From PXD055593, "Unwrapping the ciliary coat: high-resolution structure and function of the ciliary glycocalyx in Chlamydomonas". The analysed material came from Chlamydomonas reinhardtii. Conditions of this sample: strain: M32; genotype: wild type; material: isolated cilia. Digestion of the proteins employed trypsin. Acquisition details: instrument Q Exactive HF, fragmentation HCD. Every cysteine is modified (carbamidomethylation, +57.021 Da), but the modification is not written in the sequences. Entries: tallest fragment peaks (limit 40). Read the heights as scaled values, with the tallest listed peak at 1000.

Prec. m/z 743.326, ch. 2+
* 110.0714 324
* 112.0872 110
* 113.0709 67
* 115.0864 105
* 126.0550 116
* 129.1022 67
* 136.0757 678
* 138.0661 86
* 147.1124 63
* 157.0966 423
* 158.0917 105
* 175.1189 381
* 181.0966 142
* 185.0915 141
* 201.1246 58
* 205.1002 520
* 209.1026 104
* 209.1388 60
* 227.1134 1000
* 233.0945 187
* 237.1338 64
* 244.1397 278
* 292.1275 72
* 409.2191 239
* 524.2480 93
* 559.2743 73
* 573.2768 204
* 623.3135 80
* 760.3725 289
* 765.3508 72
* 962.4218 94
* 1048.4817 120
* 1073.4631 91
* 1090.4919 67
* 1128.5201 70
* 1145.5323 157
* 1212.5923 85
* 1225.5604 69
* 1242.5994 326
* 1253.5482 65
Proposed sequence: TMYQSDHVDFSR
Estimated probability: 0.99
Alternative assignments: none
Mods: none | Chemical formula: C63H92N18O22S | Matched intensity: 50% | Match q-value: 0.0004 | Protein: Uncharacterized protein (CHLRE_01g015850v5, A8HPK6) | Protein positions: 295-306 | Neutral mass: 1484.637 Da
Assigned peaks: 110.07 imm H, 112.09 imm R-NH3, 136.08 imm Y, 158.09 y1-NH3, 175.12 y1, 205.10 a2, 209.14 internal HV-CO, 233.09 b2, 237.13 internal HV, 244.14 y2-H2O, 292.13 internal YQ, 409.22 y3, 524.25 y4, 623.31 y5, 760.37 y6, 1073.46 y9-NH3, 1090.49 y9, 1253.55 y10